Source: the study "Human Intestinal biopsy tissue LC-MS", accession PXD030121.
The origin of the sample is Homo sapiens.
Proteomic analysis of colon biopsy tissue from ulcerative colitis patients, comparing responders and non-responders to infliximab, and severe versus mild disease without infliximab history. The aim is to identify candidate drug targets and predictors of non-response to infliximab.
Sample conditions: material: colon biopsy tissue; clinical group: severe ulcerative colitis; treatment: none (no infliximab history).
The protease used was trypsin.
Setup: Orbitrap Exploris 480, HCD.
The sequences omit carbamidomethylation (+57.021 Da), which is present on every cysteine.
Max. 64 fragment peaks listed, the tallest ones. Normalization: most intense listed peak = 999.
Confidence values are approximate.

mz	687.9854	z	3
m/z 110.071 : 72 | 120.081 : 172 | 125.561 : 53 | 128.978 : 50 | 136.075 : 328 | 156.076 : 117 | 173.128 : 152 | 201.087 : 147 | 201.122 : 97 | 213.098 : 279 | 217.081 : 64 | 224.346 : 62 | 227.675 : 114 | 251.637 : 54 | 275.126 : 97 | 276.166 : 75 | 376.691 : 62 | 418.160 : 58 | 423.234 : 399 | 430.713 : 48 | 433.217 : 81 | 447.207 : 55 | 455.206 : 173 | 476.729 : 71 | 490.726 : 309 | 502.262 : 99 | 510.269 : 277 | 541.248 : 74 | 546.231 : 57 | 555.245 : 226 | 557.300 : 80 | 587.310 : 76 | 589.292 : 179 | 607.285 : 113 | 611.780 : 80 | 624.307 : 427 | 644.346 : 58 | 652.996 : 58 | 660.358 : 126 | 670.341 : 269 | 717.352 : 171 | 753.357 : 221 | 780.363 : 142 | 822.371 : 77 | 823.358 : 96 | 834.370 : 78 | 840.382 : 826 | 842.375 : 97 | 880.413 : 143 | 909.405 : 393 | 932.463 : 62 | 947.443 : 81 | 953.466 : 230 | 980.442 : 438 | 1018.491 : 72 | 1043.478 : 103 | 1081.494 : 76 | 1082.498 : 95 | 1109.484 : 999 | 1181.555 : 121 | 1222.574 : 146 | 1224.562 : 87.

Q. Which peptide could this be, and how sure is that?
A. {"FERPSYEAELSENSPIGH": "99%"}

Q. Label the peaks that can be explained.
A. 156.08 (y1), 213.10 (y2), 423.23 (y4), 510.27 (y5), 624.31 (y6), 753.36 (y7), 840.38 (y8), 953.47 (y9), 1082.50 (y10), 433.22 (b3), 780.36 (b6), 909.41 (b7), 455.21 (b7^2+), 980.44 (b8), 490.73 (b8^2+), 1109.48 (b9), 555.25 (b9^2+), 1222.57 (b10), 607.29 (y6-NH3), 822.37 (y8-H2O), 823.36 (y8-NH3), 1081.49 (a9), 173.13 (int(LS-CO)), 201.09 (int(EA)), 201.12 (int(LS)), 217.08 (int(SE)), 110.07 (immonium H), 120.08 (immonium F), 136.08 (immonium Y)

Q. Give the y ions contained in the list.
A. y1, y2, y4, y5, y6, y7, y8, y9 and y10.